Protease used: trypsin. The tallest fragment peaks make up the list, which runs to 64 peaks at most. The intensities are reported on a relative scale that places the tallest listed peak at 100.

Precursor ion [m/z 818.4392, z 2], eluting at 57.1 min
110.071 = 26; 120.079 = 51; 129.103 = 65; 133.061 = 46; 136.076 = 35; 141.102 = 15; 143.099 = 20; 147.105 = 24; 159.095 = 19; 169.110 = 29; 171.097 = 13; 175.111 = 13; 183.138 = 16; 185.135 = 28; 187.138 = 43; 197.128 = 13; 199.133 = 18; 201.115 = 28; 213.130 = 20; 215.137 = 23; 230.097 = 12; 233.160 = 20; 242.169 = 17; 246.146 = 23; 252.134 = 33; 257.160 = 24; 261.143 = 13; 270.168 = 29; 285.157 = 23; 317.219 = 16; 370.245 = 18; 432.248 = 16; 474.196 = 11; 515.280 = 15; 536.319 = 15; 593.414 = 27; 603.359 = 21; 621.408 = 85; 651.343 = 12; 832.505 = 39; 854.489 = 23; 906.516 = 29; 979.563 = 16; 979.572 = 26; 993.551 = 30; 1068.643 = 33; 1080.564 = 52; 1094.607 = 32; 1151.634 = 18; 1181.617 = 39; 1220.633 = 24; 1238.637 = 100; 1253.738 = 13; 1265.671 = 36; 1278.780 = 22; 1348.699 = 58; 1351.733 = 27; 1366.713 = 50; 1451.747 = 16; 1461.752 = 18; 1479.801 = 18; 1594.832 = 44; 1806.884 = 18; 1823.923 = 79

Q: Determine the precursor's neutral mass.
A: The m/z less the proton mass (1.00728), all multiplied by 2, is 1634.864 Da.

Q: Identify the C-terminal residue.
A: Arginine, R.

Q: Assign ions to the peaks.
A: 536.319: y4, 651.343: y5, 906.516: y8, 993.551: y9, 1080.564: y10, 1181.617: y11, 1238.637: y12, 1351.733: y13, 285.157: b4, 1461.752: b16, 1220.633: y12-H2O, 257.160: a4, 120.079: imm. F

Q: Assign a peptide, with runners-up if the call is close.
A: GGGLLGTSSGVVDLTFR [0.99]

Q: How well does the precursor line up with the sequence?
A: Calculation gives m/z 818.4387, hence an error of +0.6 ppm.

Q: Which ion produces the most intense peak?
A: The signal at m/z 1238.637 corresponds to y12, namely the last 12 residues (GTSSGVVDLTFR), charge 1+.